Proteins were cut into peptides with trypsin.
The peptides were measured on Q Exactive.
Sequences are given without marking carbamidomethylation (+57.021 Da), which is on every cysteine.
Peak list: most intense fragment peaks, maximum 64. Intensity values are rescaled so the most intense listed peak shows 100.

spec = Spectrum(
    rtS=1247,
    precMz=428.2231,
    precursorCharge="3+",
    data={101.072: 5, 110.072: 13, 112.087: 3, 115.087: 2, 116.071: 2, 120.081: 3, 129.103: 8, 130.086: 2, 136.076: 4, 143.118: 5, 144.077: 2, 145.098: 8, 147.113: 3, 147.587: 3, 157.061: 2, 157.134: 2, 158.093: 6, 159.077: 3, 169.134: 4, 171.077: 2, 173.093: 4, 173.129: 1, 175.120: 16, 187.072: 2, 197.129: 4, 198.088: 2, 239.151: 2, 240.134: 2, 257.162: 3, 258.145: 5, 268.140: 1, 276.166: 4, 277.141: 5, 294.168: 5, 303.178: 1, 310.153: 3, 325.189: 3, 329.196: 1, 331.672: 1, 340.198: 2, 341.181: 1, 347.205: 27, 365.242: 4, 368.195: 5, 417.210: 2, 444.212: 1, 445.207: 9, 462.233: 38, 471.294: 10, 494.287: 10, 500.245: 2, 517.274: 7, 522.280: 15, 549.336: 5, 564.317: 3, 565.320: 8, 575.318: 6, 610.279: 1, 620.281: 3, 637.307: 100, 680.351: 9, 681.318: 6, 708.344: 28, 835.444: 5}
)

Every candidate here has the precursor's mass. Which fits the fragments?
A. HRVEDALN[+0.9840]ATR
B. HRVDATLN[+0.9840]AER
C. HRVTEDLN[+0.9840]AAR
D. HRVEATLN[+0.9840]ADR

Answer: A
Matched b and y ion counts: 10 for A, 4 for B, 4 for C and 4 for D.

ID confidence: secure
Assigned peaks: 110.072 (Imm-H); 112.087 (Imm-R-NH3); 145.098 (int AT-CO); 147.587 (b2++); 158.093 (y1-NH3); 159.077 (int DA-CO); 173.093 (int AT); 175.120 (y1); 187.072 (int DA); 276.166 (y2); 277.141 (b2-NH3); 294.168 (b2); 310.153 (b5-H2O++); 329.196 (y3-H2O); 347.205 (y3); 365.242 (a3); 445.207 (y4-NH3); 462.233 (y4); 494.287 (a4); 500.245 (int RVED); 522.280 (b4); 575.318 (y5); 620.281 (b5-NH3); 637.307 (b5); 680.351 (a6); 708.344 (b6)